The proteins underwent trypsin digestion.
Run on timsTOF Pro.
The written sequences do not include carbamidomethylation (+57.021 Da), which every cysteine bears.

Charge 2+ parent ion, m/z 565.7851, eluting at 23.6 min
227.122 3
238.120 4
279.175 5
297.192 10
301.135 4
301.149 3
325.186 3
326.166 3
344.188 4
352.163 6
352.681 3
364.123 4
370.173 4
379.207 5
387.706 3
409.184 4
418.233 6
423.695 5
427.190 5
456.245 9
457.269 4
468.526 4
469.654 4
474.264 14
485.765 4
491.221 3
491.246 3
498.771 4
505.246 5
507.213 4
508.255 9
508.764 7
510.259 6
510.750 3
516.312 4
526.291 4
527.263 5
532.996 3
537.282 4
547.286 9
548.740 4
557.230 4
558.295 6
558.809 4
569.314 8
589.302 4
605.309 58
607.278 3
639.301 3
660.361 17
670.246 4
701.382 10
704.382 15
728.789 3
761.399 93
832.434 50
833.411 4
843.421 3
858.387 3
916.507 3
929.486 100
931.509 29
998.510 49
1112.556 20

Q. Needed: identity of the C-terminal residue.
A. Arginine (R)

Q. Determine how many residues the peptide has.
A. Peptide length = 12 residues.

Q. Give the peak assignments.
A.
- 474.264: y4
- 605.309: y5
- 704.382: y6
- 761.399: y7
- 832.434: y8
- 929.486: y9
- 508.764: y10^2
- 537.282: y11^2
- 370.173: b5
- 427.190: b6
- 456.245: y9-H2O^2
- 998.510: y10-H2O
- 352.163: b5-H2O
- 409.184: b6-H2O
- 508.255: b7-H2O
- 639.301: b8-H2O
- 325.186: internal PAGV
- 569.314: internal PAGVMI

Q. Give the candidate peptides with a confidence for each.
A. GGSPAGVMIADR
Chance of being right: 0.99

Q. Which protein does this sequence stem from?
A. Phenazine biosynthesis protein, PhzF family (BruAb1_0110, Q57FQ8), residues 15 to 26.

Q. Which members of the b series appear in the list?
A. b5 and b6.

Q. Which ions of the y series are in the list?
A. y4, y5, y6, y7, y8, y9, y10 and y11.

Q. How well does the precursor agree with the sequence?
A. Calc. m/z 565.7848, error +0.6 ppm.